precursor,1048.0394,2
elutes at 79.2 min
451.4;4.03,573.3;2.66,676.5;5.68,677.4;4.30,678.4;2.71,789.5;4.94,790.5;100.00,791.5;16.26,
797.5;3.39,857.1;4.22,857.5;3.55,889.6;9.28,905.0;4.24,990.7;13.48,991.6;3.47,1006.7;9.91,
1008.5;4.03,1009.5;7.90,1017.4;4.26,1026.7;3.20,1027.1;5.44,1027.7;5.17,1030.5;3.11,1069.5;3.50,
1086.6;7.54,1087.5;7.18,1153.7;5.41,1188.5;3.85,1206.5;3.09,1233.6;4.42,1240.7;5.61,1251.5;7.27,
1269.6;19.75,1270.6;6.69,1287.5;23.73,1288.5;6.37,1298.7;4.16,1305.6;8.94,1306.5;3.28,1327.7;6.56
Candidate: TTYDSSLSSYTVPLEK[+304.2071], 0.90
Molecular formula: C87[13C]7H148N18[15N]2O33 | Precursor error: -2.4 ppm | Matched intensity: 62% | Backbone bonds with an ion: 7 of 15 | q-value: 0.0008 | From protein: Ataxin-2-like protein (ATXN2L, Q8WWM7)
Explained peaks: y4 790.5; b12-H2O 1287.5; y4 M+1 791.5; y6 990.7; y5 889.6; b12 1305.6; y9 1327.7; b12-H2O M+1 1288.5; y3-NH3 676.5; y8 1240.7; y7 1153.7; y1 451.4; b11-H2O 1188.5; y6 M+1 991.6; b12 M+1 1306.5; b11 1206.5

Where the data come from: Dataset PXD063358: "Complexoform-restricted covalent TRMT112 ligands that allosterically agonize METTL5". Source species: Homo sapiens. Experimental condition: strain: Ramos; material: cells; extract: streptavidin enrichment of probe-labelled proteins (protein-directed ABPP); method: TMT multiplex, MS3, Orbitrap; multiplexed conditions: DMSO or competitors FWG-1A, FWG-1B, FWG-2A, FWG-2B (50 µM, 3 h) followed by alkyne probes FWG-3A, FWG-3B, FWG-4A, FWG-4B (10 µM, 1 h); fraction: 06. The peptides result from digestion with trypsin. Frag. method: CID. Expect fragment mass errors of up to 0.5 m/z.